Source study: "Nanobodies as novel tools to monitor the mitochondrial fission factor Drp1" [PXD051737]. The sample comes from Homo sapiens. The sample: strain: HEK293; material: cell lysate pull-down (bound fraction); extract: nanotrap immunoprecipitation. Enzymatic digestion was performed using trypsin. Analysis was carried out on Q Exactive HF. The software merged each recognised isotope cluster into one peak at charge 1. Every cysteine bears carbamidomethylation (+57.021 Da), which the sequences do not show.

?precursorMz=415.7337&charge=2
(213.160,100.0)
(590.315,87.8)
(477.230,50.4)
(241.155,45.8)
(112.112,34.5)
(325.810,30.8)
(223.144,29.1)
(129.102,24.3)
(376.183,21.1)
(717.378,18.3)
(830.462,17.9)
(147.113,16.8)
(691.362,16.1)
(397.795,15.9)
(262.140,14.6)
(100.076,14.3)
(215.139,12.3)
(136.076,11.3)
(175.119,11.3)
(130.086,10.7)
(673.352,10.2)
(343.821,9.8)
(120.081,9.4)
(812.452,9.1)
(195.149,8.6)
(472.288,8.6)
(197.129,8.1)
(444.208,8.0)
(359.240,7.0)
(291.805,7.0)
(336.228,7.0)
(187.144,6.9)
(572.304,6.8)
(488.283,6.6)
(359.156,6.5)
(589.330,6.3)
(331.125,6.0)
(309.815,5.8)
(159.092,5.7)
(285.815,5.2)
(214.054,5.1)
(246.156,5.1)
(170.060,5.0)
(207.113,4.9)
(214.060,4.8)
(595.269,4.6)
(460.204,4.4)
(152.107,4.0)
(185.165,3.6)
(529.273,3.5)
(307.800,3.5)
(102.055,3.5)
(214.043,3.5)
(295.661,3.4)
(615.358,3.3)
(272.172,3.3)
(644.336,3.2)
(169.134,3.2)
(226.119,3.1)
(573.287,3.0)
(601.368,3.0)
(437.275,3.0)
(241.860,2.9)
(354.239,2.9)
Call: (+26)-ITITNDK - leaning
What each peak is:
213.160,a2
590.315,y5
477.230,y4
241.155,b2
112.112,a1
223.144,b2-18
129.102,y1-18
376.183,y3
830.462,parent
147.113,y1
691.362,y6
262.140,y2
215.139,internal TI
130.086,y1-17
673.352,y6-18
197.129,internal TI-18
444.208,internal ITND
336.228,b3-18
187.144,internal TI-28
572.304,y5-18
359.156,y3-17
331.125,internal TND
460.204,y4-17
295.661,y5(2+)
573.287,y5-17
437.275,b4-18
354.239,b3